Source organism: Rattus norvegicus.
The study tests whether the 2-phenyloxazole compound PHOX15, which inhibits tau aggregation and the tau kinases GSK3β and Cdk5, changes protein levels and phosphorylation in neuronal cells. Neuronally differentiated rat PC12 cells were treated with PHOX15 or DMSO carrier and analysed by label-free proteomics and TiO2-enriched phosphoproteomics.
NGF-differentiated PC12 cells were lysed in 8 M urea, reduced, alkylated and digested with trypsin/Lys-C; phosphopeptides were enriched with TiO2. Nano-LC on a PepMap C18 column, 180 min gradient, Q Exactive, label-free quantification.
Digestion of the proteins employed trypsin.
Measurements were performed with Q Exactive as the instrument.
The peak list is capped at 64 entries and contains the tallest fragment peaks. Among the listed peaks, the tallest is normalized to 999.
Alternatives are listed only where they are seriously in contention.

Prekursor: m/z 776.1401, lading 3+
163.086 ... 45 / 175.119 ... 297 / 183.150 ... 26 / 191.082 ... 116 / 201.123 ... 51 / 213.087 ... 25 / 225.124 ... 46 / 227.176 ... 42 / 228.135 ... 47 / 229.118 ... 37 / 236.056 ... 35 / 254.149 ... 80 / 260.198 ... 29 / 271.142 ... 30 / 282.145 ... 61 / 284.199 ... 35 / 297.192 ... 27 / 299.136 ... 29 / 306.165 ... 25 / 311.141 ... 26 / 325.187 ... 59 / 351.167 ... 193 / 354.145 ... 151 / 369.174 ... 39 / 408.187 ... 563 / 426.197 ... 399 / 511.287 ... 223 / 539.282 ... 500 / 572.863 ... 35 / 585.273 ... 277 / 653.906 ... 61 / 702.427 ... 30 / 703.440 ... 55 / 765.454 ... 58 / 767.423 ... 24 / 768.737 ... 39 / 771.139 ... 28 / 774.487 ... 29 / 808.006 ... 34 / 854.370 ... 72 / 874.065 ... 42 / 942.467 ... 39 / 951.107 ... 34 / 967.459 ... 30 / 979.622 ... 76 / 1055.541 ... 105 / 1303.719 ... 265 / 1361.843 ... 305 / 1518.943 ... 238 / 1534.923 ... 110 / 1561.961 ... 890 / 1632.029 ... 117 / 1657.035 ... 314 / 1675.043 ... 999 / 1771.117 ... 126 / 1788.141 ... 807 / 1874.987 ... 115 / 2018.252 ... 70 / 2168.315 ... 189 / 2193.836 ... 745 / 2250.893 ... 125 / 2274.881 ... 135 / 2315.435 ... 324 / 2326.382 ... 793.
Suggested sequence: [-17.0265]-QLGSGLLLVTGPLALNRVPLRR (very likely)
PTMs: cyclisation to pyroglutamate on the N-terminus
Calculated monoisotopic mass: 2325.4009 Da
Precursor error: -1.0 ppm
Bonds covered: 9 of 21
Order not fixed by the main ion series: Q1-L2, V9-T10, G11-R21
Peak assignments:
163.086 ... 45 (n/a) / 175.119 ... 297 (y1) / 183.150 ... 26 (n/a) / 191.082 ... 116 (n/a) / 201.123 ... 51 (internal VT) / 213.087 ... 25 (n/a) / 225.124 ... 46 (b2) / 227.176 ... 42 (internal LL) / 228.135 ... 47 (internal LN) / 229.118 ... 37 (n/a) / 236.056 ... 35 (n/a) / 254.149 ... 80 (a3) / 260.198 ... 29 (n/a) / 271.142 ... 30 (n/a) / 282.145 ... 61 (b3) / 284.199 ... 35 (internal GLL) / 297.192 ... 27 (n/a) / 299.136 ... 29 (n/a) / 306.165 ... 25 (n/a) / 311.141 ... 26 (n/a) / 325.187 ... 59 (n/a) / 351.167 ... 193 (b4-H2O) / 354.145 ... 151 (n/a) / 369.174 ... 39 (b4) / 408.187 ... 563 (b5-H2O) / 426.197 ... 399 (b5) / 511.287 ... 223 (a6) / 539.282 ... 500 (b6) / 572.863 ... 35 (n/a) / 585.273 ... 277 (n/a) / 653.906 ... 61 (n/a) / 702.427 ... 30 (n/a) / 703.440 ... 55 (n/a) / 765.454 ... 58 (b8) / 767.423 ... 24 (n/a) / 768.737 ... 39 (n/a) / 771.139 ... 28 (n/a) / 774.487 ... 29 (n/a) / 808.006 ... 34 (n/a) / 854.370 ... 72 (n/a) / 874.065 ... 42 (n/a) / 942.467 ... 39 (n/a) / 951.107 ... 34 (y17^2+) / 967.459 ... 30 (n/a) / 979.622 ... 76 (y18^2+) / 1055.541 ... 105 (n/a) / 1303.719 ... 265 (n/a) / 1361.843 ... 305 (y12) / 1518.943 ... 238 (n/a) / 1534.923 ... 110 (n/a) / 1561.961 ... 890 (y14) / 1632.029 ... 117 (n/a) / 1657.035 ... 314 (y15-H2O) / 1675.043 ... 999 (y15) / 1771.117 ... 126 (y16-NH3) / 1788.141 ... 807 (y16) / 1874.987 ... 115 (n/a) / 2018.252 ... 70 (n/a) / 2168.315 ... 189 (n/a) / 2193.836 ... 745 (n/a) / 2250.893 ... 125 (n/a) / 2274.881 ... 135 (n/a) / 2315.435 ... 324 (n/a) / 2326.382 ... 793 (n/a).